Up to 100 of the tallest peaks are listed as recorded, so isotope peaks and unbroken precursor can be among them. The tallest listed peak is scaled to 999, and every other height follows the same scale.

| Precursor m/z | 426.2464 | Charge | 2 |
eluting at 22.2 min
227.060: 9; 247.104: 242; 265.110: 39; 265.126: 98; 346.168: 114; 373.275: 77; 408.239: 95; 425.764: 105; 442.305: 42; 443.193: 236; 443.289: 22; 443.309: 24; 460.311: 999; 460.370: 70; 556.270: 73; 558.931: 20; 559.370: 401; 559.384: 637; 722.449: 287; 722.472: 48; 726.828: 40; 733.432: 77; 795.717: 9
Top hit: EYVSLLK (confidence 0.99)
Elemental formula: C40H66N8O12
Stretches of unproven order: L5-K7
Assigned peaks: y4 460.311; y5 559.384; y6 722.449; y3 373.275; y4-H2O 442.305; y4-H2O 13C 443.309; y4-NH3 443.289

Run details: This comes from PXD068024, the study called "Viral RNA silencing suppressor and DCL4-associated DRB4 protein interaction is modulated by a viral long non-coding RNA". Organism: Nicotiana benthamiana. Sample conditions: material: leaf; treatment: TurboID-EYFP-p14 (bait); extract: streptavidin enrichment of biotinylated proteins; dose: 200 µM biotin; time: 40 h post-infiltration plus 6 h biotin; method: timsTOF Pro 2, DDA. Proteolysis: trypsin.